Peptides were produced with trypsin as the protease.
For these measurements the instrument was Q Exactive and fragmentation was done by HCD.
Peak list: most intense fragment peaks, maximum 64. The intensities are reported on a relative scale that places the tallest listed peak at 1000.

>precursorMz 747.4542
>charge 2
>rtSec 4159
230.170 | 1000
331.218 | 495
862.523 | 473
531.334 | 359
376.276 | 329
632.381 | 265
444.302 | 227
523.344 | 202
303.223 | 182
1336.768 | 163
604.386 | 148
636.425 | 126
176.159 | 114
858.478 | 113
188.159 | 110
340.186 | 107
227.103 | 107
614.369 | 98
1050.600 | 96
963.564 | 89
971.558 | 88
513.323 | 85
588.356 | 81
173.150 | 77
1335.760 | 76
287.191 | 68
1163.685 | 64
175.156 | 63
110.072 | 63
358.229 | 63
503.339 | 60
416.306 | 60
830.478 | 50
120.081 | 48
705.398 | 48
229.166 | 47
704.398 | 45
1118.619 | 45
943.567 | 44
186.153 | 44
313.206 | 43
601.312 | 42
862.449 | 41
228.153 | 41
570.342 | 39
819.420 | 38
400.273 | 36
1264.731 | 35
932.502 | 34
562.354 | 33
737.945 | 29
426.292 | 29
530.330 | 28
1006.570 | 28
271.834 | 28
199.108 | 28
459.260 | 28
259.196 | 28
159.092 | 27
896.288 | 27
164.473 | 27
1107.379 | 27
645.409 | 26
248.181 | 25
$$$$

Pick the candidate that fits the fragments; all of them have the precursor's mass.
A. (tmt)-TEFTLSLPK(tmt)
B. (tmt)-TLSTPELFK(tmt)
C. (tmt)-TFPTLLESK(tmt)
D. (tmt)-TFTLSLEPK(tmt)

Option B: (tmt)-TLSTPELFK(tmt). The b and y ion matches total 4 for A, 14 for B, 4 for C and 5 for D.

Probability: 99%
Assigned peaks: 376.276 [y1 +K(tmt)], 523.344 [y2 +F], 636.425 [y3 +L], 862.523 [y5 +PE], 963.564 [y6 +T], 1050.600 [y7 +S], 1163.685 [y8 +L], 331.218 [b1 +(tmt)-T], 444.302 [b2 +L], 531.334 [b3 +S], 632.381 [b4 +T], 858.478 [b6 +PE], 971.558 [b7 +L], 1118.619 [b8 +F], 426.292 [b2-H2O], 513.323 [b3-H2O], 614.369 [b4-H2O], 303.223 [a1], 416.306 [a2], 503.339 [a3], 604.386 [a4], 830.478 [a6], 943.567 [a7], 199.108 [int(TP)], 227.103 [int(PE)], 340.186 [int(PEL)], 120.081 [immonium F], 230.170 [tag ion]